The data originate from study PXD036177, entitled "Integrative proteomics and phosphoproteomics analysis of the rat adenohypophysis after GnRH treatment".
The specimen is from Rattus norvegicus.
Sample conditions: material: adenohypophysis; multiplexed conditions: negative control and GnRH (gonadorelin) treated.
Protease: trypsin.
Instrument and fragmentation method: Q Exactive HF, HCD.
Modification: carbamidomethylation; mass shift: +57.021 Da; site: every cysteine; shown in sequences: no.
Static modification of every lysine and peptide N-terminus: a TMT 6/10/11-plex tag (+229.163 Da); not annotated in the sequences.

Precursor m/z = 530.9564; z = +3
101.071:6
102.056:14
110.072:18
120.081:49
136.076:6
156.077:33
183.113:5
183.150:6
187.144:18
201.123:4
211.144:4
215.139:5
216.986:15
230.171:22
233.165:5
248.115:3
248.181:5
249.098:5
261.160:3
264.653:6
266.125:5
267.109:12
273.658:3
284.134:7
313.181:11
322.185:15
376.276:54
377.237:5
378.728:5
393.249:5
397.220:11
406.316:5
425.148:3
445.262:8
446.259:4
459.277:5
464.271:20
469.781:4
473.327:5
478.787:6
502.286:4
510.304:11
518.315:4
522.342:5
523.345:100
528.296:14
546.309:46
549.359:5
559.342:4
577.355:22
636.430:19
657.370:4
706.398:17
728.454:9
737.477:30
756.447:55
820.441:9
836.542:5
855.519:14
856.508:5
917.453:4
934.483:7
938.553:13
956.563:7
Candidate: FSLENNFLLQH - 0.99
PTMs: only the fixed ones; Molecular formula: C71[13C]4H112N17[15N]O20; Calculated monoisotopic mass: 1589.8405 Da; Matched intensity: 35%; Bonds covered: 10 of 10; Measured neutral mass: 1589.847 Da; Order not fixed by the main ion series: none
Marked peaks: 156.077 y1 | 284.134 y2 | 397.220 y3 | 510.304 y4 | 657.370 y5 | 377.237 b1 | 464.271 b2 | 577.355 b3 | 706.398 b4 | 820.441 b5 | 934.483 b6 | 266.125 y2-18 | 267.109 y2-17 | 446.259 b2-18 | 559.342 b3-18 | 917.453 b6-17 | 549.359 a3 | 101.071 imm Q | 102.056 imm E | 110.072 imm H | 120.081 imm F | 230.171 tag ion